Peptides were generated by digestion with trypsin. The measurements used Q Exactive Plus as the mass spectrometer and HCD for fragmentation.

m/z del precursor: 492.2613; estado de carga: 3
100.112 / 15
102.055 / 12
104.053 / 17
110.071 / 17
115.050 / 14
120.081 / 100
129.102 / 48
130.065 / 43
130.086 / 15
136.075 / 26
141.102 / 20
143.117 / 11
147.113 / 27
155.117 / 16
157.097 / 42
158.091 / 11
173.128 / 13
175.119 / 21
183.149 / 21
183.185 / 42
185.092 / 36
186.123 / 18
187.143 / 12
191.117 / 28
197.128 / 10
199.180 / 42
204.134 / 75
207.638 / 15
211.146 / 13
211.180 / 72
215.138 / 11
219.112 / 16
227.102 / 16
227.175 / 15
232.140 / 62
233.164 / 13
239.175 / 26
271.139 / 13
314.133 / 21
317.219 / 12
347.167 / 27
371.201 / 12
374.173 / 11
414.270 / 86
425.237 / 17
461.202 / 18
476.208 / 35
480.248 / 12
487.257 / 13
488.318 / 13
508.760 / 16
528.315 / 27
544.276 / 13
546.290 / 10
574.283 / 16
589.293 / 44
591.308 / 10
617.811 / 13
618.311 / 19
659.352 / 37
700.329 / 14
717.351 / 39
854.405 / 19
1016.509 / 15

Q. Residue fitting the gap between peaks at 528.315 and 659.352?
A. Observed difference: 131.037. Matching residue: methionine (M). Residue mass: 131.040.

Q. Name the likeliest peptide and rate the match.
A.
1. SPEFLK(+114.04)MNPIGK: 99%

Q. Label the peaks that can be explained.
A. immonium E = 102.055, immonium M = 104.053, immonium F = 120.081, y1-H2O = 129.102, y1-NH3 = 130.086, y1 = 147.113, a2 = 157.097, b2 = 185.092, y2-H2O = 186.123, y2 = 204.134, y4(2+) = 207.638, b3 = 314.133, y3 = 317.219, int. PEF = 374.173, y4 = 414.270, b4 = 461.202, int. PEFL = 487.257, y5 = 528.315, a5 = 546.290, b5 = 574.283, y6 = 659.352

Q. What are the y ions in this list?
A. y1, y2, y3, y4, y5 and y6.

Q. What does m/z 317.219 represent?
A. You are looking at y3 at m/z 317.219, which corresponds to the last 3 residues (IGK), charge 1+.

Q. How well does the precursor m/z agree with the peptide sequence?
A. We calculate m/z 492.2623, so the error is -2.0 ppm.

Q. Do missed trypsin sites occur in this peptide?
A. None present.